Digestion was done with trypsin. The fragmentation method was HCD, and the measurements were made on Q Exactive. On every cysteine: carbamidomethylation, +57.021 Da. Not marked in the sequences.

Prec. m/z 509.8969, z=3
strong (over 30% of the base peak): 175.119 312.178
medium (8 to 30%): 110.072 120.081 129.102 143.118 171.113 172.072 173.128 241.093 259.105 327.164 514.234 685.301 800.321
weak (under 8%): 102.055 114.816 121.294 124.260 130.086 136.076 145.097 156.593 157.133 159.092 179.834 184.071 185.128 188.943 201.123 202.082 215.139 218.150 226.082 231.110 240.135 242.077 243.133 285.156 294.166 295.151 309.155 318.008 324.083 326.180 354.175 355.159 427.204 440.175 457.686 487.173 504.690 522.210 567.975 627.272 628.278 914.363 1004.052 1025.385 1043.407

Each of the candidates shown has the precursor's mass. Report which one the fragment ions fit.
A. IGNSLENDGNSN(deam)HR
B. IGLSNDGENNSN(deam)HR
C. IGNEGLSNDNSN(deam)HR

Answer: A
Matched b and y ions stand at 14 for A, 9 for B and 8 for C.

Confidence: secure, 99%
Fragment annotation:
102.06: imm E
110.07: imm H
143.12: a2
156.59: y2 2+
171.11: b2
172.07: internal GN
173.13: internal SL-CO
175.12: y1
184.07: internal NS-H2O
201.12: internal SL
202.08: internal NS
215.14: internal LE-CO
241.09: internal GNS-H2O
243.13: internal LE
259.11: internal GNS
285.16: b3
294.17: y2-H2O
295.15: y2-NH3
312.18: y2
354.18: b4-H2O
355.16: b4-NH3
427.20: y3
457.69: y8 2+
514.23: y4
522.21: y9 2+
628.28: y5
685.30: y6
800.32: y7
914.36: y8
1025.39: y9-H2O
1043.41: y9